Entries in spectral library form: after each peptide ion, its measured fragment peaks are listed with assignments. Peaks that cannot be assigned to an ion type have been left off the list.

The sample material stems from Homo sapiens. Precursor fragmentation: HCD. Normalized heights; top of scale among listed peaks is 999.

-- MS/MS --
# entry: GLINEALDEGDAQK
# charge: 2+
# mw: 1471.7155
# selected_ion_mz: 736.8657
  peak_mz    Height       ion
-----------------------------
 101.0714        88 immonium Q
 129.1024       170  y(1)-H2O
 130.0865        82  y(1)-NH3
 143.1180       467      a(2)
 147.1128       210      y(1)
 171.1128       389      b(2)
 216.0977        73 internal NE-CO
 226.0821        89 internal NE-H2O
 228.1343       310 internal IN
 244.0928       362 internal NE
 258.1446        99  y(2)-NH3
 275.1714       107      y(2)
 284.1969       189      b(3)
 315.1297       242 internal NEA
 339.1665        64 internal INE-H2O
 346.2086       239      y(3)
 357.1768       193 internal INE
 381.2132        68  b(4)-NH3
 398.2400        63      b(4)
 428.2135       108 internal INEA
 461.2358        68      y(4)
 510.2560       107  b(5)-NH3
 518.2574       310      y(5)
 527.2821       124      b(5)
 581.2942       106  b(6)-NH3
 598.3186        69      b(6)
 629.2890        70  y(6)-H2O
 647.3000       393      y(6)
 762.3264       726      y(7)
 875.4110       806      y(8)
 946.4482       999      y(9)
1057.4830        86 y(10)-H2O
1075.4911       431     y(10)
1172.5096       136 y(11)-NH3
1189.5339       833     y(11)
1302.6178       118     y(12)
Confidence: 0.99

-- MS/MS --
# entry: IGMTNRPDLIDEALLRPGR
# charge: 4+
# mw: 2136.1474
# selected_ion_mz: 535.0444
  peak_mz    Height       ion
-----------------------------
 143.1181        48      a(2)
 171.1129        69      b(2)
 175.1190        69      y(1)
 213.0871        20 internal PD
 245.0762        18 internal DE
 290.1173        17 internal GMT
 312.1677        25  y(3)-NH3
 329.1931       122      y(3)
 391.7533       150   y(7) 2+
 447.2709        19 y(8)-H2O 2+
 456.2742       280   y(8) 2+
 468.2675        30  y(4)-NH3
 513.7877        45   y(9) 2+
 570.3320        19  y(10) 2+
 578.9909        47  y(15) 3+
 581.3513        94  y(5)-NH3
 598.3755        24      y(5)
 612.6741       218  y(16) 3+
 626.8720       111  y(11) 2+
 656.3541       229  y(17) 3+
 675.3613       999  y(18) 3+
 694.4341        49  y(6)-NH3
 732.9122       146  y(13) 2+
 765.4733        32  y(7)-NH3
 885.4244        61      b(8)
 909.9900        24 y(16)-NH3 2+
1009.5437        39  y(9)-NH3
1026.5765        20      y(9)
Confidence: 0.99

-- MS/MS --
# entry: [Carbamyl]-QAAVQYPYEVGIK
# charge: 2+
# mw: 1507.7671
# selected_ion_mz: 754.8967
  peak_mz    Height       ion
-----------------------------
 101.0715       123 immonium Q
 129.1030       102  y(1)-H2O
 130.0871        76  y(1)-NH3
 136.0763       192 immonium Y
 144.0777        82      a(1)
 147.1135       190      y(1)
 172.0725       426      b(1)
 226.0834       176  b(2)-NH3
 228.1358        77 internal VQ
 233.1295        77 internal YP-CO
 243.1100       999      b(2)
 260.1986        60      y(2)
 261.1252       112 internal YP
 286.1435        79 internal EVG
 297.1209       233  b(3)-NH3
 314.1478       550      b(3)
 317.2198        86      y(3)
 390.1677       252 internal PYE
 413.2177        82      b(4)
 416.2891       239      y(4)
 489.2351        65 internal PYEV
 545.3314        79      y(5)
 546.2597        70 internal PYEVG
 553.2328        55 internal YPYE
 659.3442        72 internal PYEVGI
 787.4394        45  y(7)-H2O
 805.4506       543      y(7)
 968.5120       366      y(8)
1079.5505       123  y(9)-NH3
1096.5811       103      y(9)
1195.6482        71     y(10)
Confidence: 0.99

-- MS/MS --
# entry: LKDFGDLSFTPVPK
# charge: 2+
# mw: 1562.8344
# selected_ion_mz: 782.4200
  peak_mz    Height       ion
-----------------------------
 120.0812        83 immonium F
 129.1023       898  y(1)-H2O
 130.0864        53  y(1)-NH3
 147.1125       103      y(1)
 225.1584        20  b(2)-NH3
 226.1541       167  y(2)-H2O
 235.1074        53 internal SF
 242.1861       156      b(2)
 244.1281        51 internal KD
 244.1653       999      y(2)
 320.1252        24 internal DFG
 339.2016        23  b(3)-H2O
 357.2130       160      b(3)
 391.1990        17 internal KDF
 435.1500        27 internal DFGD
 440.2865       215      y(4)
 504.2806        47      b(4)
 541.3334        89      y(5)
 676.3285        65      b(6)
 688.4016        59      y(6)
 725.8802       126  y(13) 2+
 773.4097        28  p-H2O 2+
 775.4357       120      y(7)
 789.4235        40      b(7)
 888.5208       106      y(8)
1003.5385        51      y(9)
1023.5172        24      b(9)
1060.5708       175     y(10)
1124.5580        90     b(10)
1207.6293       177     y(11)
1292.6913        19     a(12)
1320.6901       143     b(12)
1322.6656       396     y(12)
Confidence: 0.90